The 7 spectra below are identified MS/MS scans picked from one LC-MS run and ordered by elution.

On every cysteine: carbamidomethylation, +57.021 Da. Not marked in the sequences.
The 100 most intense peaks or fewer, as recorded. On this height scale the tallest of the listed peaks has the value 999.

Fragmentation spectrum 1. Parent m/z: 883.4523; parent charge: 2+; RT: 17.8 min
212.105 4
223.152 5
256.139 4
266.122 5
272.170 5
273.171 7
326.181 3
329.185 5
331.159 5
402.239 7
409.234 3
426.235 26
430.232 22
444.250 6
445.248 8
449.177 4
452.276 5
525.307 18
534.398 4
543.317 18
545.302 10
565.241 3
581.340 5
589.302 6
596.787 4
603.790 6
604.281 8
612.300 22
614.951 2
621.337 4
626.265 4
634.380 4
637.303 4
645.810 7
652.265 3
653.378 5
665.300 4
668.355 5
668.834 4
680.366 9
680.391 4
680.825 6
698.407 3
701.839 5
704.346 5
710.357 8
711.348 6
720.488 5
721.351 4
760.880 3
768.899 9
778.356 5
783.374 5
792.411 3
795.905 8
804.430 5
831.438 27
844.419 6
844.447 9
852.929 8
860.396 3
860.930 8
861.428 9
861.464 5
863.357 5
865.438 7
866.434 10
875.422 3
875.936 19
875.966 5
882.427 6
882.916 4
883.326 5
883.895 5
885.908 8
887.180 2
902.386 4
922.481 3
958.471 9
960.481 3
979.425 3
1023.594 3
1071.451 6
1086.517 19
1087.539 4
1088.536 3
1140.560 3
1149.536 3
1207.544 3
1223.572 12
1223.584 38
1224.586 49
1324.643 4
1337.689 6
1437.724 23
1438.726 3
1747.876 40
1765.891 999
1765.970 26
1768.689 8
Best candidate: GTAVTLHQNGQNTTAPR
Posterior probability: 90%
Marked peaks:
212.105 → b3-H2O+
272.170 → y2+
326.181 → y3-NH3+
329.185 → b4+
402.239 → a5+
430.232 → b5+
525.307 → b6-H2O+
543.317 → b6+
545.302 → y5+
603.790 → y11-NH3++
612.300 → y11++
668.834 → y12++
680.366 → b7+
710.357 → y13-H2O++
768.899 → y14++
795.905 → y15-NH3++
804.430 → y15++
844.419 → y8+
922.481 → b9+
958.471 → y9+
1223.584 → y11+
1224.586 → y11+ isotope
1437.724 → y13+
1438.726 → y13+ isotope
1765.891 → prec+

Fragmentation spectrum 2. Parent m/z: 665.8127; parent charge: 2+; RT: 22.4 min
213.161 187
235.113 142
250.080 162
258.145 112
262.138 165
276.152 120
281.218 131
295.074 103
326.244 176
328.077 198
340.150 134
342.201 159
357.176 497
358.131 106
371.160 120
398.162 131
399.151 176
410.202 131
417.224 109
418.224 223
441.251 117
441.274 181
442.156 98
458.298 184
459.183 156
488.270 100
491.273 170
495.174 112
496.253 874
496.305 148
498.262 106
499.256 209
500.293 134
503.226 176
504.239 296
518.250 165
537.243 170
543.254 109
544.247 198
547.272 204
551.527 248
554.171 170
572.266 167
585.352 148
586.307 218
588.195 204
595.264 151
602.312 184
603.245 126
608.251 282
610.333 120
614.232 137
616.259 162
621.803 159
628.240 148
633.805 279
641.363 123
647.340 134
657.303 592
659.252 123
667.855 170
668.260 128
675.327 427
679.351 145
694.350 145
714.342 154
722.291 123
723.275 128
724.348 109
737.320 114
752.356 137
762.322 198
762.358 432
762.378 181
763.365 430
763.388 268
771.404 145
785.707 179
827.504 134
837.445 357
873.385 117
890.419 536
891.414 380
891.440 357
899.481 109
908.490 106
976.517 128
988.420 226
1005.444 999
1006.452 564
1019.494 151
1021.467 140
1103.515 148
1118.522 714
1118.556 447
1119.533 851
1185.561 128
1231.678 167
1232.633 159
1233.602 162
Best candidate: M[+15.9949]M[+15.9949]QALDIPHDK
Posterior probability: 90%
Marked peaks:
262.138 → y2+
295.074 → b2+
496.253 → y4+
633.805 → prec-CH4SO++
657.303 → prec-NH3++
722.291 → b6+
724.348 → y6+
837.445 → y7+
891.440 → y8-NH3+
908.490 → y8+

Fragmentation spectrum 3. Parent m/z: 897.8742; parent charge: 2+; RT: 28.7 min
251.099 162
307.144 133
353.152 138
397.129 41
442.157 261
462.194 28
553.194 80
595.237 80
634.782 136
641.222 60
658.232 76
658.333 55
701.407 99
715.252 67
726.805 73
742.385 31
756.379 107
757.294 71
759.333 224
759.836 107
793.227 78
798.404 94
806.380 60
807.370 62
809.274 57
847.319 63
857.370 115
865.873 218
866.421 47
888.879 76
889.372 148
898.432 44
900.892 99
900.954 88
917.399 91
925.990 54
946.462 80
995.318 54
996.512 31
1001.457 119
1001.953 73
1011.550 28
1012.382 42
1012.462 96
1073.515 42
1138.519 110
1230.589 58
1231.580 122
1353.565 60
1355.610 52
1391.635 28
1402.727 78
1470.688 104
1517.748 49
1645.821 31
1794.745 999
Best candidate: DYYSEGQFM[+15.9949]THLCK
Posterior probability: 90%
Marked peaks:
251.099 → a2+
307.144 → y2+
442.157 → b3+
658.232 → b5+
658.333 → y5+
715.252 → b6+
865.873 → prec-CH4SO++
888.879 → prec-H2O++
889.372 → prec-NH3++
1073.515 → y9-CH4SO+
1353.565 → y11+
1794.745 → prec+

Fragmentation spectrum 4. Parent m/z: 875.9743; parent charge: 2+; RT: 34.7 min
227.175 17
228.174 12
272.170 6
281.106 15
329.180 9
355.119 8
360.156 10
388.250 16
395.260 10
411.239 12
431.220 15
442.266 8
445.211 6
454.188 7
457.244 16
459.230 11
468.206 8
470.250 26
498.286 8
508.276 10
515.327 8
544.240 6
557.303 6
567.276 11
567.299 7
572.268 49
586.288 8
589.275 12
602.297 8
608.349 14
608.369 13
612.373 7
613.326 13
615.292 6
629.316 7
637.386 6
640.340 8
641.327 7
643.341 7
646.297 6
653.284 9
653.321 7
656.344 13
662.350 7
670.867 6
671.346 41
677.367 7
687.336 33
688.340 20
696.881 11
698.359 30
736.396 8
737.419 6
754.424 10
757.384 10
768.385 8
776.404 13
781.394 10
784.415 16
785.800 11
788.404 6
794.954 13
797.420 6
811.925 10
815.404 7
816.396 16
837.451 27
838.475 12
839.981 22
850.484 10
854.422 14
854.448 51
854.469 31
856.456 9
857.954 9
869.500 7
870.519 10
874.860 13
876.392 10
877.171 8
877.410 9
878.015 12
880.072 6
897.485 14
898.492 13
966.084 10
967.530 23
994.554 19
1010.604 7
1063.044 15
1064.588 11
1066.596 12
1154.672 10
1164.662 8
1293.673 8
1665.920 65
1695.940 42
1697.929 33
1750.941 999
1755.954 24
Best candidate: KAEGADVLIGVVETHGR
Posterior probability: 90%
Marked peaks:
329.180 → b3+
457.244 → b5+
470.250 → y4+
572.268 → b6+
643.341 → a7+
653.321 → b7-H2O+
671.346 → b7+
698.359 → y6+
776.404 → y15++
784.415 → b8+
797.420 → y7+
811.925 → y16++
854.448 → y8+
967.530 → y9+
1750.941 → prec+

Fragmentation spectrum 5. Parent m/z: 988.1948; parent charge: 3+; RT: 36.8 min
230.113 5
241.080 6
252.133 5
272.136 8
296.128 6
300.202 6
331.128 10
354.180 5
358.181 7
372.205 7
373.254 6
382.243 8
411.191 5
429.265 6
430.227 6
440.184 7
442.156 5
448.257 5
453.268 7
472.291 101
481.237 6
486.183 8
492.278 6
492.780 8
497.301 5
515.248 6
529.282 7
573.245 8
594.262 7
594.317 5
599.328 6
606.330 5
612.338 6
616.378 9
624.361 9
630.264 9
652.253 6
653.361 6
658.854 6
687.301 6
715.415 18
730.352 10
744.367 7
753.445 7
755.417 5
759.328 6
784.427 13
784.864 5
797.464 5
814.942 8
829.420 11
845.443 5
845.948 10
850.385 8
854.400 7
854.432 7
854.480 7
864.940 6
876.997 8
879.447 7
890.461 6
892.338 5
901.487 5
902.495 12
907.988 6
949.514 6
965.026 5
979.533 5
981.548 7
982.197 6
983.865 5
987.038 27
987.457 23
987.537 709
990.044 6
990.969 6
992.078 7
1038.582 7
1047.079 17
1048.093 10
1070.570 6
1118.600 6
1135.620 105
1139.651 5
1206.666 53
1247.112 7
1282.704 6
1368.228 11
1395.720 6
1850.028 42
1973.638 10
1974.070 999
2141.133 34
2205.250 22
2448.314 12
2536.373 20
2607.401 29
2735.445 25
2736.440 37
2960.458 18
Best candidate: VQEASDGALLEPGKVYVAPGGATHLEVVR
Posterior probability: 90%
Marked peaks:
373.254 → y3+
411.191 → b4-NH3+
515.248 → b5+
630.264 → b6+
653.361 → y13++
687.301 → b7+
784.427 → y15++
829.420 → b16++
854.400 → b9-NH3+
876.997 → y17++
981.548 → y9+
982.197 → prec-H2O+++
990.044 → y19++
1038.582 → y10+
1118.600 → y11-NH3+
1135.620 → y11+
1206.666 → y12+
1368.228 → y27++
1395.720 → b14+
1850.028 → y18+
2205.250 → y21+
2448.314 → y24+
2735.445 → y27+
2736.440 → y27+ isotope

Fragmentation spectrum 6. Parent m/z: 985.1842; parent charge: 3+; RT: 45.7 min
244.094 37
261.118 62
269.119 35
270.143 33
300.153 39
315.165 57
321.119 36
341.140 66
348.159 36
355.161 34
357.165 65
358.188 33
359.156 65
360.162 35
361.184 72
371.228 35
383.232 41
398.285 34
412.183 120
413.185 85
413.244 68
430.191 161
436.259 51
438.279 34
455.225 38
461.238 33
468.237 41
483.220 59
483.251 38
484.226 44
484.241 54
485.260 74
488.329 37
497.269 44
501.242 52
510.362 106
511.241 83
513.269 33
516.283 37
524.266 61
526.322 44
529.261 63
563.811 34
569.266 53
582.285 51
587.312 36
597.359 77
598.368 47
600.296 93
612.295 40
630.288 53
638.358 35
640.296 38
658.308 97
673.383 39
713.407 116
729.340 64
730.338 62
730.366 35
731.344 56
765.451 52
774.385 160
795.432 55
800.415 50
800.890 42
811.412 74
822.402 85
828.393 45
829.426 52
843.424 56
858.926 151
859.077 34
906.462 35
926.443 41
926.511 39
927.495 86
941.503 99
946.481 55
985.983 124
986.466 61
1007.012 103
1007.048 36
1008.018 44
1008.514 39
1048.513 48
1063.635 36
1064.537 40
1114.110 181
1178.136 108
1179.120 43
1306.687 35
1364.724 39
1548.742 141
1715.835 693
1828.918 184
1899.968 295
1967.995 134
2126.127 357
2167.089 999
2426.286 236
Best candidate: VADGSVAEVILALPATVDGQTTAHYIADR
Posterior probability: 99%
Marked peaks:
244.094 → internal ADG
270.143 → internal PAT
315.165 → internal GSVA
359.156 → internal DGSV
360.162 → internal DGSV isotope
361.184 → y3+
383.232 → internal LPAT
412.183 → b5-H2O+
430.191 → b5+
484.241 → internal PATVD
511.241 → b6-H2O+
524.266 → y9++
529.261 → b6+
582.285 → b7-H2O+
600.296 → b7+
729.340 → b8+
774.385 → y6+
800.890 → y15-H2O++
828.393 → y7-NH3+
906.462 → y17-NH3++
941.503 → b10+
946.481 → y8+
1007.012 → y19++
1715.835 → y16+
1828.918 → y17+
1899.968 → y18+
2126.127 → y20+

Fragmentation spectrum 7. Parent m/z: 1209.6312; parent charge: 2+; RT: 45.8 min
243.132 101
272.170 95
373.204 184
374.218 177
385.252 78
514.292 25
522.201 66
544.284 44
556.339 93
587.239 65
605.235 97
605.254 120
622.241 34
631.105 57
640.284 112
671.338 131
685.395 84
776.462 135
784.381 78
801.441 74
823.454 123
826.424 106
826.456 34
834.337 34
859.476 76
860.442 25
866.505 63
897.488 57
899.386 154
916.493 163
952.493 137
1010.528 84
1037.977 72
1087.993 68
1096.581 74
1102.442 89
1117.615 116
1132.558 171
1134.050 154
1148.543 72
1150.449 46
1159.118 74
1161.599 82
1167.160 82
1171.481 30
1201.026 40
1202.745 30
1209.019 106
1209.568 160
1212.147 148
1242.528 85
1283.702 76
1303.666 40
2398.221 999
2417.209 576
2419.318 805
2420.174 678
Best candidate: AVLEEQGVALEYTVGTMIELPR
Posterior probability: 90%
Marked peaks:
272.170 → y2+
385.252 → y3+
514.292 → y4+
826.424 → b8+
859.476 → y7+
916.493 → y8+
1010.528 → b10+

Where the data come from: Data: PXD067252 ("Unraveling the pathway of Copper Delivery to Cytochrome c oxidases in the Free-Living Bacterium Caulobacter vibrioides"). Sample species: Caulobacter vibrioides NA1000. Conditions of this sample: strain: NA1000; material: whole cells. The digestion used trypsin. Which instrument? timsTOF Pro.